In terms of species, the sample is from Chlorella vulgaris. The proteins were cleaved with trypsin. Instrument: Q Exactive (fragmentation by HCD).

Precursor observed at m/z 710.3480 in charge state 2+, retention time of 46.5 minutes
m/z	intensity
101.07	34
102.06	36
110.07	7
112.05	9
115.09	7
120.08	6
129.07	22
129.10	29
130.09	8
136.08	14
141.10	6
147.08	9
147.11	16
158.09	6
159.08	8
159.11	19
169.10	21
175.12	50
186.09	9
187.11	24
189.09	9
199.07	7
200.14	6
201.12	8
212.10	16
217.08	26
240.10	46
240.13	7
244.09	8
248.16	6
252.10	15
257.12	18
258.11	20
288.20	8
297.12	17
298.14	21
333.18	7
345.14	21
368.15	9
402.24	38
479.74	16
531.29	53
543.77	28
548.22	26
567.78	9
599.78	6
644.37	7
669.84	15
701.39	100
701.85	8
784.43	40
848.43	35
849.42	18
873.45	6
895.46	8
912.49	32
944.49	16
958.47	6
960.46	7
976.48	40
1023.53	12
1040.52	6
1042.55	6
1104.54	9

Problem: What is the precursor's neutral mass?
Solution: 1418.681 Da, which is the difference m/z − 1.00728 multiplied by 2.

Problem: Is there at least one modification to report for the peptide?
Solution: Yes. Modification entry: oxidation on M6.

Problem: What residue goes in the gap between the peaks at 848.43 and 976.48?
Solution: The two peaks differ by 128.05; this matches glutamine (Q), residue mass 128.06.

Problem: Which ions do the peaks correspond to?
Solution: 175.12 is y1+ | 288.20 is y2+ | 402.24 is y3+ | 531.29 is y4+ | 644.37 is y5+ | 701.39 is y6+ | 848.43 is y7+ | 976.48 is y8+ | 1104.54 is y9+ | 187.11 is b2+ | 158.09 is y1-NH3+ | 784.43 is y7-CH4SO+ | 912.49 is y8-CH4SO+ | 958.47 is y8-H2O+ | 479.74 is y8-H2O++ | 543.77 is y9-H2O++ | 169.10 is b2-H2O+ | 298.14 is b3-H2O+ | 159.11 is a2+ | 189.09 is int(SE-CO) | 199.07 is int(SE-H2O) | 217.08 is int(SE) | 240.10 is int(EQ-H2O) | 244.09 is int(EN) | 257.12 is int(QQ) | 258.11 is int(EQ) | 345.14 is int(SEQ) | 101.07 is imm(Q) | 102.06 is imm(E)

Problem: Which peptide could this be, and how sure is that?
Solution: VSEQQM[+15.9949]GLENLR - very strong, 99%

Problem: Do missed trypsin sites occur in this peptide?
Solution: Missed cleavages: none.

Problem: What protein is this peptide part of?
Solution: Uncharacterized protein (D9Q98_006174, A0A9D4TY67), residues 154 to 165.

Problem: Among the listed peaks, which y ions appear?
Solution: y1, y2, y3, y4, y5, y6, y7, y8 and y9.